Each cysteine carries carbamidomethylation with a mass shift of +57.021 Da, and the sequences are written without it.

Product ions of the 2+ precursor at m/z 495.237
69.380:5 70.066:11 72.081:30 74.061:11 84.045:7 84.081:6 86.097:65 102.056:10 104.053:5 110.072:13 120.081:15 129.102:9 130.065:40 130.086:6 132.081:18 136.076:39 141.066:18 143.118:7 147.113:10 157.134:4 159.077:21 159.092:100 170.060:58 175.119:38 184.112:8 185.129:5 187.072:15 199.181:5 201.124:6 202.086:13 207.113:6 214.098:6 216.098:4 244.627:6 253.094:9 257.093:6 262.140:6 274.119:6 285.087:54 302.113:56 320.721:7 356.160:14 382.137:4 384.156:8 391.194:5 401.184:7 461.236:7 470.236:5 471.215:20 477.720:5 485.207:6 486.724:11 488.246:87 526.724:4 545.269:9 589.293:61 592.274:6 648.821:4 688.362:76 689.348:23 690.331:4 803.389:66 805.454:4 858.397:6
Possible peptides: {"WDVTPTDR": "secure"}
Chemical formula: C43H64N12O15 | Theoretical neutral mass: 988.4614 Da | Bonds covered: 6 of 7 | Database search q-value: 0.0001 | From protein: TonB-dependent receptor (EHO51_13195, A0A3G8MAR3) | Location: 256-263
Labelled peaks: 70.066 is imm. P; 72.081 is imm. V; 74.061 is imm. T; 159.092 is imm. W; 175.119 is y(1); 201.124 is VT internal; 244.627 is y(4)++; 274.119 is a(2); 302.113 is b(2); 391.194 is y(3); 401.184 is b(3); 470.236 is y(4)-H2O; 471.215 is y(4)-NH3; 486.724 is p-NH3++; 488.246 is y(4); 589.293 is y(5); 688.362 is y(6); 803.389 is y(7)

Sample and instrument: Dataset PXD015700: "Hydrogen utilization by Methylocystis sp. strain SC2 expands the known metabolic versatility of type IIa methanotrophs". The sample material stems from Methylocystis hydrogenophila. Conditions of this sample: strain: SC2; material: cells. Cleaved with trypsin. Tandem mass spectra were obtained on Q Exactive.